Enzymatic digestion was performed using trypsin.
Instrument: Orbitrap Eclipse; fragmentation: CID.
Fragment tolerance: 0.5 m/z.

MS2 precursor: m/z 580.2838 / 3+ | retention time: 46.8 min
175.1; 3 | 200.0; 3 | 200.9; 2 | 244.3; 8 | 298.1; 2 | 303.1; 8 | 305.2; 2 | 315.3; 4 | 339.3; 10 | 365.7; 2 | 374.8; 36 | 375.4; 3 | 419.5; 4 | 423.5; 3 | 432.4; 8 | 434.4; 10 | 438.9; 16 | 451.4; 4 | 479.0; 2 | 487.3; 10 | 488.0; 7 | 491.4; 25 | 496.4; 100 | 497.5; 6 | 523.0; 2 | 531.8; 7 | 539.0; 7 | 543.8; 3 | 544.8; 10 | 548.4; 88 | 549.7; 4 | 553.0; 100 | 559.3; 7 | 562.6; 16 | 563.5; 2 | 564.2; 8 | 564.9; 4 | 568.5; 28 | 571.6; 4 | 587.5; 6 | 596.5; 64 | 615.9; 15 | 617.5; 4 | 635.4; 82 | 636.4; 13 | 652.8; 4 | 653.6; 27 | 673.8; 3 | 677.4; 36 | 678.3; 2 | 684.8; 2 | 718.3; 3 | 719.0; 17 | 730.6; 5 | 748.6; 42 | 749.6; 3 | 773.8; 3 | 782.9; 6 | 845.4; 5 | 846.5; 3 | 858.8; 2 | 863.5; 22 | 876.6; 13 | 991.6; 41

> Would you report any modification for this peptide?
Yes; a TMTpro tag on the N-terminus.

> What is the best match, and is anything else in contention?
[+304.2071]-NEEAQDLSGGMQR
Conf.: 99%
Also possible: none

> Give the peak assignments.
553.0  b7^2
496.4  y9^2 or b6^2
548.4  y5 or b2
635.4  y6
596.5  y11^2 or b8^2
748.6  y7 or b4
991.6  y9 or b6
374.8  y7^2
677.4  b3
653.6  b10^2
491.4  y4
863.5  y8
719.0  b11^2
438.9  b5^2
615.9  b9-18^2
636.4  y6 isotope
876.6  b5
434.4  y3
487.3  b6-18^2 or y9-18^2
339.3  b3^2
432.4  y8^2
678.3  b3 isotope

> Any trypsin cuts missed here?
No missed cleavages.

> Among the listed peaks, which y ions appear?
y3, y4, y6, y7 and y8.

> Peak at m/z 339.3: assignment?
At m/z 339.3 the ion is b3^2, which denotes the first 3 residues (NEE), charge 2+.

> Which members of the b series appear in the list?
b3, b5, b7, b10 and b11.